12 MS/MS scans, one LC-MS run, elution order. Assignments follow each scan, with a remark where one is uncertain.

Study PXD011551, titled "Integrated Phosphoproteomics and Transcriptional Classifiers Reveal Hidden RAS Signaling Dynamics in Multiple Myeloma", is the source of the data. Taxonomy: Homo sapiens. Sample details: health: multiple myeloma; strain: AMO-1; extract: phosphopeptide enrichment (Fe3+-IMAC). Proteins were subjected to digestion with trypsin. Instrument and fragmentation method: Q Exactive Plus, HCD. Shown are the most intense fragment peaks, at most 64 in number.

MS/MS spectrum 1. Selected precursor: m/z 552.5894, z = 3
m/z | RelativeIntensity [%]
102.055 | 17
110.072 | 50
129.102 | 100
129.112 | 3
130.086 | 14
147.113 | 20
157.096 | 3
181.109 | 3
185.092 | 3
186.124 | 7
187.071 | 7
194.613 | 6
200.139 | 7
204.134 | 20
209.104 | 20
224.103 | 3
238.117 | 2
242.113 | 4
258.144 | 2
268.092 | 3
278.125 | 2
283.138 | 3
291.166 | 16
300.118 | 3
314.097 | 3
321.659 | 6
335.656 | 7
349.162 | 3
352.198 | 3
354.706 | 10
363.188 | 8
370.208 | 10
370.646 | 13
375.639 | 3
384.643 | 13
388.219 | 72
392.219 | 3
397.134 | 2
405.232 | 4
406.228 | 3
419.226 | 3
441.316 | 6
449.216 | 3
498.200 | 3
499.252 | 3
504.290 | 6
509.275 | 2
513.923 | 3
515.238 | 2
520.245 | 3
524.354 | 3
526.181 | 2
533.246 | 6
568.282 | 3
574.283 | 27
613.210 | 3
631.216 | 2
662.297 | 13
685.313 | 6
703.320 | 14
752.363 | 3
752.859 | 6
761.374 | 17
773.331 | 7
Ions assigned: y1 +K (147.113), y2 +G (204.134), y3 +S (291.166), y4 +P (388.219), y4^2 (194.613), y6 +GE (574.283), y7 +E (703.320), b2 +AK (200.139), b4 +KL (441.316), y1-H2O (129.102), y1-NH3 (130.086), y2-H2O (186.124), y4-H2O (370.208), y5-H2O (499.252), y7-H2O (685.313), b5-H2O (524.354), int. PSG-H2O (224.103), int. PSG (242.113), imm(E) (102.055)
Proposed sequence: AKKLTS(+79.97)DEEGEPSGK [medium] / AKKLT(+79.97)SDEEGEPSGK [very low]
Same sequence; the site is what is uncertain.
Measured neutral mass: 1654.746 Da

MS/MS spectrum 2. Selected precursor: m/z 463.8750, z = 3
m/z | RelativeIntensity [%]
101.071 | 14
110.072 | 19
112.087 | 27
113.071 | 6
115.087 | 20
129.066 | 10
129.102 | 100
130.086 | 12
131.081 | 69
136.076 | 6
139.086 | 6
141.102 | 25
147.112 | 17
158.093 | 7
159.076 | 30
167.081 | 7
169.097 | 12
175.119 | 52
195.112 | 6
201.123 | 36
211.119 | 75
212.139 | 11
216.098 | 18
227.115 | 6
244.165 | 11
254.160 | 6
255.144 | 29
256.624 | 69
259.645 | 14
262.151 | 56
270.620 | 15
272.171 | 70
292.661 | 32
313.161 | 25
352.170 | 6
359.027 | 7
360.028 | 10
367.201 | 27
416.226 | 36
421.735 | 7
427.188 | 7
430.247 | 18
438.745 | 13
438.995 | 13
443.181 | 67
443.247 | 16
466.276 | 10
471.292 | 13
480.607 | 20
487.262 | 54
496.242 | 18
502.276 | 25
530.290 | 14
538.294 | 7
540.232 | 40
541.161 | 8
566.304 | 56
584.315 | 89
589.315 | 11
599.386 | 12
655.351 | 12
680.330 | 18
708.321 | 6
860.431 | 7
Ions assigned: y1 +R (175.119), y2 +P (272.171), y4 +GS (416.226), y5 +A (487.262), y6 +P (584.315), y6^2 (292.661), y7 +A (655.351), b4 (541.161), y1-NH3 (158.093), y2-H2O (254.160), y2-NH3 (255.144), y6-H2O (566.304), b4-H3PO4 (443.181), b5-H3PO4 (540.232), b5-H3PO4^2 (270.620), b7-H3PO4 (708.321), int. AGS (216.098), imm(R-NH3) (112.087)
Proposed sequence: RGC(+57.02)S(+79.97)PPAPAGSPR [high]
PTMs: carbamidomethylation on C3 and phosphorylation on S4
Share of listed intensity explained: 40%
Bond coverage: 7 of 12
Measured neutral mass: 1388.603 Da
Stretches of unproven order: R1-S4, G10-S11

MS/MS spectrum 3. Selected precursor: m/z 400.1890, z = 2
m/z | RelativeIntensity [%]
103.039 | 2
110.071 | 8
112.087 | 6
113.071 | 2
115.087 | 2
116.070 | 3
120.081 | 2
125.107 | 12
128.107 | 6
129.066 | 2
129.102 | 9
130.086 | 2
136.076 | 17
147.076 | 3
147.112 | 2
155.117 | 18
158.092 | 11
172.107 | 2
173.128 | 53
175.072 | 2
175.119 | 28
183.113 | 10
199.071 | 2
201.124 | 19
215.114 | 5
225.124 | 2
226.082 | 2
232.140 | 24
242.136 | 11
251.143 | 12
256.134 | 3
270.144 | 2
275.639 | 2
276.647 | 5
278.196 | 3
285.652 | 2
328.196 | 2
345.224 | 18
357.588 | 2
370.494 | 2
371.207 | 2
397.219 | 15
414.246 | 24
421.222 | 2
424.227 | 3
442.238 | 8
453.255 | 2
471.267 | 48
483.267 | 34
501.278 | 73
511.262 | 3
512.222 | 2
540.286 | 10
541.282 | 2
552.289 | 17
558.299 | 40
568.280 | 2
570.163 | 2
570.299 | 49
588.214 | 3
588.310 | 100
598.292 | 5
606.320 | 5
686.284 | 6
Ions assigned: y1 +R (175.119), y2 +G (232.140), y3 +L (345.224), y4 +S(+79.97) (512.222), y6 +SS (686.284), b2 +LS (201.124), y1-NH3 (158.092), y2-NH3 (215.114), y3-NH3 (328.196), y4-H3PO4 (414.246), y5-H3PO4 (501.278), y5-H3PO4^2 (251.143), y6-H3PO4 (588.310), b2-H2O (183.113), b3-H2O (270.144), a2 (173.128), int. SS-CO (147.076), int. SS (175.072), imm(R-NH3) (112.087)
Proposed sequence: LSSS(+79.97)LGR [fairly high] / ISSS(+79.97)LGR [very low]
Mass alone cannot separate the I and L versions.
PTMs: phosphorylation on S4
Share of listed intensity explained: 52%
Bond coverage: 6 of 6
Measured neutral mass: 798.363 Da
Stretches of unproven order: none

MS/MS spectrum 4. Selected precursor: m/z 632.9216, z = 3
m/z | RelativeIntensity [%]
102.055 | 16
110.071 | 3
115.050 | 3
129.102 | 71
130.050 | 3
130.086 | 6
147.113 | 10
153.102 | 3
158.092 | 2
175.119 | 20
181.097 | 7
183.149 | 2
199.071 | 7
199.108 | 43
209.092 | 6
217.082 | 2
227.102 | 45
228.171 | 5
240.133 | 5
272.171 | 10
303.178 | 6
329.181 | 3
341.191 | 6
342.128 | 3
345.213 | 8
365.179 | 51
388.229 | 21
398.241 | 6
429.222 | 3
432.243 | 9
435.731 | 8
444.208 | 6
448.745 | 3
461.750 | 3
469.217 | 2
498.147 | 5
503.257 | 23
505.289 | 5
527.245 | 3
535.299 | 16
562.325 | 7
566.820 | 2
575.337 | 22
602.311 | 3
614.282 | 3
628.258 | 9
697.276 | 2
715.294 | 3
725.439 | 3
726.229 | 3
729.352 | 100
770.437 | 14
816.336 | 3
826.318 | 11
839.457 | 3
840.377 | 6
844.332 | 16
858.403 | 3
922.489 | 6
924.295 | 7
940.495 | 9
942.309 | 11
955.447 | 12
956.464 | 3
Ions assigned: y1 +R (175.119), y3 +NV (388.229), y4 +D (503.257), y6 +PE (729.352), y6^2 (365.179), y7 +E (858.403), y8 +P (955.447), b3 +KAE (329.181), b4 +D (444.208), b6 +S(+79.97)D (726.229), b8 +SE (942.309), y1-NH3 (158.092), y5-H2O (614.282), y7-H2O (840.377), b6-H3PO4 (628.258), b7-H3PO4 (715.294), b8-H3PO4 (844.332), b8-H2O (924.295), int. SE-H2O (199.071), int. EP-CO (199.108), int. EP-H2O (209.092), int. SE (217.082), int. EP (227.102), int. PED (342.128), imm(E) (102.055)
Proposed sequence: KAEDS(+79.97)DSEPEPEDNVR [fairly high] / KAEDSDS(+79.97)EPEPEDNVR [very low]
Same sequence; the site is what is uncertain.
PTMs: phosphorylation on S5
Share of listed intensity explained: 58%
Bond coverage: 9 of 15
Measured neutral mass: 1895.743 Da
Stretches of unproven order: K1-E3, S5-D6, S7-E8, P11-E12, N14-V15

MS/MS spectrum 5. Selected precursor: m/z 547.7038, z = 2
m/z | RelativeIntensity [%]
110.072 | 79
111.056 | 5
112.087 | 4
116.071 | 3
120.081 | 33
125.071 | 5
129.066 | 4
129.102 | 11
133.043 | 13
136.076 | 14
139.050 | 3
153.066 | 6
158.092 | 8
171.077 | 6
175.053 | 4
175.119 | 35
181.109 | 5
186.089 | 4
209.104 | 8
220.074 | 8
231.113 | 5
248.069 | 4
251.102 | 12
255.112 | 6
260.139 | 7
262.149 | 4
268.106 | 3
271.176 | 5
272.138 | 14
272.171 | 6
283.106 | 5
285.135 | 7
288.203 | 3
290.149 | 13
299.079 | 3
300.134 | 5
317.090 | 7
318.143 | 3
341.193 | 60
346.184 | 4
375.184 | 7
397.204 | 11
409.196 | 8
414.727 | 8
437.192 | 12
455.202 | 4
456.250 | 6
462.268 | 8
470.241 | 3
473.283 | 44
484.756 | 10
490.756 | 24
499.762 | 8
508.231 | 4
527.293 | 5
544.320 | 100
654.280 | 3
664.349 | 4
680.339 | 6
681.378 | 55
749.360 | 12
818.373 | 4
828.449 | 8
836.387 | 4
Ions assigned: y1 +R (175.119), y2 +S (262.149), y4 +SL (462.268), y6 +MS (680.339), b2 +C(+57.02)S (248.069), y1-NH3 (158.092), y7-H3PO4 (749.360), y7-H3PO4^2 (375.184), y8-H3PO4 (836.387), b3-H3PO4 (317.090), a1 (133.043), a2 (220.074), imm(R-NH3) (112.087)
Proposed sequence: C(+57.02)SS(+79.97)MSSLSR [fairly high]
PTMs: carbamidomethylation on C1 and phosphorylation on S3
Share of listed intensity explained: 15%
Bond coverage: 5 of 8
Measured neutral mass: 1093.393 Da
Stretches of unproven order: C1-S2, M4-S5, S6-L7

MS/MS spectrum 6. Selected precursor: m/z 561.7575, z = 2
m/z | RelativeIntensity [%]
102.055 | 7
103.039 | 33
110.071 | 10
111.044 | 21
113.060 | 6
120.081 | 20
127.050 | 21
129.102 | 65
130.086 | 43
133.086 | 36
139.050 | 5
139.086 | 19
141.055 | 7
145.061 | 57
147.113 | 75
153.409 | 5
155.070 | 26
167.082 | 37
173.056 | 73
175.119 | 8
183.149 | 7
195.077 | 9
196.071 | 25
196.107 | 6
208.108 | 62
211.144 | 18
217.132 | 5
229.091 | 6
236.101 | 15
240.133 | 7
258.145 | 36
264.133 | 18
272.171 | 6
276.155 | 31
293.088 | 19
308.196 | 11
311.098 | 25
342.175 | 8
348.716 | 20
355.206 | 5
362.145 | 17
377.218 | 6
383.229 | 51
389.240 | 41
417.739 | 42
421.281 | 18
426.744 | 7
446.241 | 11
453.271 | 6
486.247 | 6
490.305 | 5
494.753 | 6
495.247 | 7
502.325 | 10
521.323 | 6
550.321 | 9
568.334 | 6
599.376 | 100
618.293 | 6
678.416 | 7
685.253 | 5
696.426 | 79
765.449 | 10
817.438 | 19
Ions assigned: y1 +K (147.113), y2 +E (276.155), y3 +L (389.240), y4 +L (502.325), y5 +P (599.376), y6 +P (696.426), y6^2 (348.716), b2 +DG (173.056), y1-H2O (129.102), y1-NH3 (130.086), y2-H2O (258.145), y6-H2O (678.416), y7-H3PO4 (765.449), y7-H3PO4^2 (383.229), y8-H3PO4^2 (426.744), a2 (145.061), int. PL-CO (183.149), int. PL (211.144), int. PPL (308.196), int. PPLL (421.281), int. PLLE (453.271), int. PPLLE (550.321), imm(E) (102.055)
Proposed sequence: DGSS(+79.97)PPLLEK [high]
PTMs: phosphorylation on S4
Share of listed intensity explained: 56%
Bond coverage: 7 of 9
Measured neutral mass: 1121.500 Da
Stretches of unproven order: D1-G2, S3-S4

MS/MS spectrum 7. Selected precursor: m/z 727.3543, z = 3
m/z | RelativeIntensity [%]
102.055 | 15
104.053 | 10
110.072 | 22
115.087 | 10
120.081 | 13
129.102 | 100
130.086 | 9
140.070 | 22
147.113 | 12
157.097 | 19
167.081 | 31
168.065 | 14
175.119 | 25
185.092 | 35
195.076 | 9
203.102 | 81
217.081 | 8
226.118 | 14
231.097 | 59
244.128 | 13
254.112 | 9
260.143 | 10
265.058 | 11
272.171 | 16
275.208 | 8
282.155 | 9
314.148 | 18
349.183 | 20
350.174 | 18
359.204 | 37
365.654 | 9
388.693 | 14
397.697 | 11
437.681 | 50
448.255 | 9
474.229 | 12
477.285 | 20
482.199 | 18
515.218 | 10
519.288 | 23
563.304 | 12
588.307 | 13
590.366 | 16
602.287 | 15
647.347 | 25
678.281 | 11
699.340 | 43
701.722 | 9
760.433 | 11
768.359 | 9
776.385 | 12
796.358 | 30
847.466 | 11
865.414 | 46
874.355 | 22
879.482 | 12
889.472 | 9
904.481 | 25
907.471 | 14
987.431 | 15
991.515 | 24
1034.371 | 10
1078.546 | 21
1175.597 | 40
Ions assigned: y1 +R (175.119), y3 +SS (349.183), y4 +V (448.255), y5 +A (519.288), y5^2 (260.143), y6 +Q (647.347), y7 +L (760.433), y8 +S (847.466), y9 +G (904.481), y10 +S (991.515), y11 +S (1078.546), y12 +P (1175.597), y12^2 (588.307), b5-H3PO4 (563.304), b5-H3PO4^2 (282.155), b6-H2O^2 (365.654), b8-H2O (874.355), b8-H3PO4^2 (397.697), b8-H2O^2 (437.681), b9-H3PO4 (907.471), b9-H2O (987.431), imm(H) (110.072)
Proposed sequence: HRSS(+79.97)ISGSLPSSGSLQAVSSR [low] / HRS(+79.97)SISGSLPSSGSLQAVSSR [very low] / HRSSIS(+79.97)GSLPSSGSLQAVSSR [very low]
Same sequence; the site is what is uncertain.
Measured neutral mass: 2179.041 Da

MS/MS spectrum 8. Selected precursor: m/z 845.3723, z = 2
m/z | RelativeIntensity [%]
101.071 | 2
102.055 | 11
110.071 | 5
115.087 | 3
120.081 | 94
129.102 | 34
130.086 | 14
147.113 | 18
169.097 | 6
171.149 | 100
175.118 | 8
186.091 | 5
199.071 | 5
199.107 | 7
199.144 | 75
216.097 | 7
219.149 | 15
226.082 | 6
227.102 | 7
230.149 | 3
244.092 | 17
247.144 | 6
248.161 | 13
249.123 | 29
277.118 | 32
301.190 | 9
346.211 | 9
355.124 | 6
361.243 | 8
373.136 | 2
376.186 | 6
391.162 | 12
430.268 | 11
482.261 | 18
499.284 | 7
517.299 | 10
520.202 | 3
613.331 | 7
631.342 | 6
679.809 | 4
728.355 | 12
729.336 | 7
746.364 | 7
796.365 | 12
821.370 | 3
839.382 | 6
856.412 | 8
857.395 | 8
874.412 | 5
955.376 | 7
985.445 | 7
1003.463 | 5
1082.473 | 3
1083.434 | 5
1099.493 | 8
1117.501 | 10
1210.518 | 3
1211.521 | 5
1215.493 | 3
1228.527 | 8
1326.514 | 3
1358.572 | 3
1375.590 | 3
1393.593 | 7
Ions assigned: y1 +K (147.113), y2 +T (248.161), y3 +L (361.243), y10 (1215.493), b2 +VV (199.144), b3 +F (346.211), y1-H2O (129.102), y1-NH3 (130.086), y2-H2O (230.149), y4-H3PO4 (430.268), y5-H3PO4 (517.299), y6-H3PO4 (631.342), y7-H3PO4 (746.364), y8-H3PO4 (874.412), y8-NH3 (955.376), y9-H3PO4 (1003.463), y9-H2O (1083.434), y10-H3PO4 (1117.501), y11-H2O (1326.514), a2 (171.149), int. EN-CO (216.097), int. VF-CO (219.149), int. EN-H2O (226.082), int. EN (244.092), int. VF (247.144), int. FE-CO (249.123), int. FE (277.118), int. ENE-H2O (355.124), int. ENE (373.136), int. VFE (376.186), int. FEN (391.162), int. FENE (520.202), imm(Q) (101.071), imm(E) (102.055), imm(F) (120.081)
Proposed sequence: VVFENEQDNSS(+79.97)LTK [medium] / VVFENEQDNS(+79.97)SLTK [very low]
Same sequence; the site is what is uncertain.
Measured neutral mass: 1688.730 Da

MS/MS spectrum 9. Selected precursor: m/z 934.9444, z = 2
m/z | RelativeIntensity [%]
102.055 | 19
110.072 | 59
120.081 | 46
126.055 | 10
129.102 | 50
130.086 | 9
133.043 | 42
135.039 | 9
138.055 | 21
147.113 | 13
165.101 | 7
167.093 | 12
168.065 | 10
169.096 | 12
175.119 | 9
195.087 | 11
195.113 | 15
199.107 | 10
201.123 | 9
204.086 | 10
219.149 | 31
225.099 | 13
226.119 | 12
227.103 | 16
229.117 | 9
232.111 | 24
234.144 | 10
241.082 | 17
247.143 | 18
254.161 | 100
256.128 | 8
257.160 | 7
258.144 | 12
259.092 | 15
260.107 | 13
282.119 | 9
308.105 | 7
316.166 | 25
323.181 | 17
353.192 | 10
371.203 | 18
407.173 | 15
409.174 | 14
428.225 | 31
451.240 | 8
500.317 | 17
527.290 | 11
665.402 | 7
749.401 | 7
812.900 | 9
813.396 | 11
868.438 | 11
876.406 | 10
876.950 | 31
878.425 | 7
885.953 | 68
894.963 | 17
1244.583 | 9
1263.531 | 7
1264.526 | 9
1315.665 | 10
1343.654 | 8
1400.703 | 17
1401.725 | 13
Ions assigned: y1 +K (147.113), y2 +S (234.144), y3 +H (371.203), y4 +G (428.225), y5 +V (527.290), b2 +RP (254.161), y1-H2O (129.102), y1-NH3 (130.086), y3-H2O (353.192), b3-H3PO4 (323.181), b4-H3PO4 (451.240), b7-H3PO4 (749.401), b13-H3PO4 (1400.703), b15-H3PO4^2 (812.900), precursor-H3PO4^2 (885.953), int. GHS (282.119), imm(H) (110.072), imm(F) (120.081), b15-H3PO4^2+i (813.396)
Proposed sequence: RPS(+79.97)QNAISFFNVGHSK [high]
PTMs: phosphorylation on S3
Share of listed intensity explained: 45%
Bond coverage: 6 of 15
Measured neutral mass: 1867.874 Da
Stretches of unproven order: R1-P2, S3-N11

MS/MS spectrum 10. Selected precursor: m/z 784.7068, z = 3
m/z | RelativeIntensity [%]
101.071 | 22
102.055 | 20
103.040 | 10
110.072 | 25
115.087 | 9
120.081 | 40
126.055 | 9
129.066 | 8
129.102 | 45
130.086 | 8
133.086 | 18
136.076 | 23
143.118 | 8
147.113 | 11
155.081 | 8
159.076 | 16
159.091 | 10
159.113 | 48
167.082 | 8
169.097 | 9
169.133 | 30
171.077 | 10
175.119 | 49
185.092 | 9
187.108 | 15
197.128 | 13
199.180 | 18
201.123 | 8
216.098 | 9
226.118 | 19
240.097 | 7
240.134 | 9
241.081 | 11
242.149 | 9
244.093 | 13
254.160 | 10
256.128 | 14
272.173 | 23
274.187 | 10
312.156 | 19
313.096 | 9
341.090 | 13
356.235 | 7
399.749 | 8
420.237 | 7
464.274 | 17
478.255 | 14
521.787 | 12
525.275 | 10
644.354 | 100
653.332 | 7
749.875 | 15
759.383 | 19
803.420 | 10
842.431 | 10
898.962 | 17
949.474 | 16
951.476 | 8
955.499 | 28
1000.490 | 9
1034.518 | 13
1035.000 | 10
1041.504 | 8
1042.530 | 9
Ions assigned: y1 +R (175.119), y5 (644.354), y6 +D (759.383), y8 +PV (955.499), y8^2 (478.255), b2 +TG (159.076), int. PVD (312.156), imm(Q) (101.071), imm(E) (102.055)
Proposed sequence: TGLS(+79.97)IRSSQEEEPVDPQLMR [low] / TGLSIRSS(+79.97)QEEEPVDPQLMR [very low] / TGLSIRS(+79.97)SQEEEPVDPQLMR [very low]
Same sequence; the site is what is uncertain.
Measured neutral mass: 2351.099 Da

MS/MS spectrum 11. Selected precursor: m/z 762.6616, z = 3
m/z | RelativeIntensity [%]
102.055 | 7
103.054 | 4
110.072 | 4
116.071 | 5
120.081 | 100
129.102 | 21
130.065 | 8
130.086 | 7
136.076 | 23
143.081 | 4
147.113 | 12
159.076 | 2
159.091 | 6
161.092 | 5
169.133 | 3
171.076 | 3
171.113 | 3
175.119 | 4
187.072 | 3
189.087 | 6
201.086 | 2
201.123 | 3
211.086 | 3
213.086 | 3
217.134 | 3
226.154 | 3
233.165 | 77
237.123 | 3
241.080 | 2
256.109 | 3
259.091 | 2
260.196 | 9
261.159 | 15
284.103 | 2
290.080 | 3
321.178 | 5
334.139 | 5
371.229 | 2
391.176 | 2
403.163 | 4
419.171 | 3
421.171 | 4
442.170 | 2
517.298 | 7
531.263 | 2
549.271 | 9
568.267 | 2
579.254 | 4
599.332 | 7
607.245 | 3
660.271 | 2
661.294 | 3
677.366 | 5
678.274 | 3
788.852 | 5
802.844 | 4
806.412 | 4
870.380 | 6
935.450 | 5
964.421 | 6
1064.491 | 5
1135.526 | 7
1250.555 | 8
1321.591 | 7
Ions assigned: y1 +K (147.113), y2 +L (260.196), y4 +C(+57.02)E (549.271), y5 +K (677.366), y6 +E (806.412), y7 +E (935.450), y8 +E (1064.491), y9 +A (1135.526), y9^2 (568.267), y10 +D (1250.555), y11 +A (1321.591), y11^2 (661.294), b2 +FI (261.159), y1-H2O (129.102), y1-NH3 (130.086), y3-H2O (371.229), y4-H2O (531.263), y13-H3PO4^2 (788.852), y14-H3PO4^2 (870.380), y16-H3PO4^2 (964.421), a2 (233.165), int. AD-CO (159.076), int. ST-CO (161.092), int. ST-H2O (171.076), int. AD (187.072), int. ST (189.087), int. AE (201.086), int. IS (201.123), int. EE-H2O (241.080), int. EE (259.091), int. C(+57.02)E (290.080), int. C(+57.02)EL (403.163), imm(E) (102.055), imm(F) (120.081), imm(Y) (136.076), imm(W) (159.091)
Proposed sequence: FISTYS(+79.97)WADAEEEKC(+57.02)ELK [high]
PTMs: phosphorylation on S6 and carbamidomethylation on C15
Share of listed intensity explained: 79%
Bond coverage: 11 of 17
Measured neutral mass: 2284.963 Da
Stretches of unproven order: F1-I2, S3-W7, C15-E16

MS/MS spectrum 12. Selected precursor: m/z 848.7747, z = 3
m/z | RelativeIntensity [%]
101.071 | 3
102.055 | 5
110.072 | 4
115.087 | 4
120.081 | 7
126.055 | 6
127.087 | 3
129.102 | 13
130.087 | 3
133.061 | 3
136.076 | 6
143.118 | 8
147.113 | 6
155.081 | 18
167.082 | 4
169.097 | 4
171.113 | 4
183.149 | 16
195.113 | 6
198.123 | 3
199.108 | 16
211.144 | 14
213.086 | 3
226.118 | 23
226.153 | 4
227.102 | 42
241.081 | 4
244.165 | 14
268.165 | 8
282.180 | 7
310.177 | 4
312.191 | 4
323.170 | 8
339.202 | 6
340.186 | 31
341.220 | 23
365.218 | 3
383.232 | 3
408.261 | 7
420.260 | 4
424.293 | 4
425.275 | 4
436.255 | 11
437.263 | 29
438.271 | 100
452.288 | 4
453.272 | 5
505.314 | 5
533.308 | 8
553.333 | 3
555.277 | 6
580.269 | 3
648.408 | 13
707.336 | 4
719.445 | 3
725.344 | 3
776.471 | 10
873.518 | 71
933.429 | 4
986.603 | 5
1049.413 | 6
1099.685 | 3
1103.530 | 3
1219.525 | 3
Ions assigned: y1 +K (147.113), y2 +P (244.165), y3 +P (341.220), y4 +P (438.271), y6 +PL (648.408), y7 +A (719.445), y8 +G (776.471), y9 +P (873.518), y9^2 (437.263), y10 +L (986.603), y11 +L (1099.685), b2 +GI (171.113), b3 +P (268.165), b5 +LA (452.288), b6 +T (553.333), b12 (1219.525), y1-H2O (129.102), y1-NH3 (130.087), y2-H2O (226.153), y4-H2O (420.260), a2 (143.118), a5 (424.293), int. PG-CO (127.087), int. PG (155.081), int. AP (169.097), int. IP-CO (183.149), int. PP (195.113), int. PE-CO (199.108), int. IP (211.144), int. PGA (226.118), int. PE (227.102), int. PLA (282.180), int. PGAP (323.170), int. LPGA (339.202), int. PEL (340.186), int. PGAPL (436.255), int. PELL (453.272), int. PGAPLP (533.308), int. PLATGD (555.277), imm(E) (102.055)
Proposed sequence: GIPLATGDTS(+79.97)PEPELLPGAPLPPPK [medium] / GIPLATGDT(+79.97)SPEPELLPGAPLPPPK [very low]
Same sequence; the site is what is uncertain.
Measured neutral mass: 2543.302 Da